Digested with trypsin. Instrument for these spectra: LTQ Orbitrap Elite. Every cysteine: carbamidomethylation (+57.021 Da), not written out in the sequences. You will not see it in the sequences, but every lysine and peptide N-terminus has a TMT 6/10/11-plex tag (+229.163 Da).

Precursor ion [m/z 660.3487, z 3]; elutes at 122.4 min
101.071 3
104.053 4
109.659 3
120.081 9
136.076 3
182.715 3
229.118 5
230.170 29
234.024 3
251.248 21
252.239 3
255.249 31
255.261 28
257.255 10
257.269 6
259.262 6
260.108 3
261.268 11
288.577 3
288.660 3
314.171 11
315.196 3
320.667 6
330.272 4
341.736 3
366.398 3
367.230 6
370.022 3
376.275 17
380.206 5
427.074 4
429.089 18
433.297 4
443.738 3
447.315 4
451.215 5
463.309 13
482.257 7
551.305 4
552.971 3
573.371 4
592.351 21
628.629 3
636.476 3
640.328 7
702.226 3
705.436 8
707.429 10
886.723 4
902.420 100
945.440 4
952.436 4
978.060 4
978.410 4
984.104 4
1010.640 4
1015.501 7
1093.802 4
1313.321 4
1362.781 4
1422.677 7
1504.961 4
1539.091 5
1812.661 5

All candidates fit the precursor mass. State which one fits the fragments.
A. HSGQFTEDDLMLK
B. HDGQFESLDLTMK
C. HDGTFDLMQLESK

Option C, HDGTFDLMQLESK. b and y ions matched in the spectrum: 2 for A, 3 for B and 10 for C.

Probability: 99%
Fragment assignments:
  101.07 Q immonium
  104.05 M immonium
  120.08 F immonium
  230.17 whole tag
  320.67 b4++
  367.23 b1
  376.28 y1
  463.31 y2
  482.26 b2
  592.35 y3
  640.33 b4
  705.44 y4
  902.42 b6
  1015.50 b7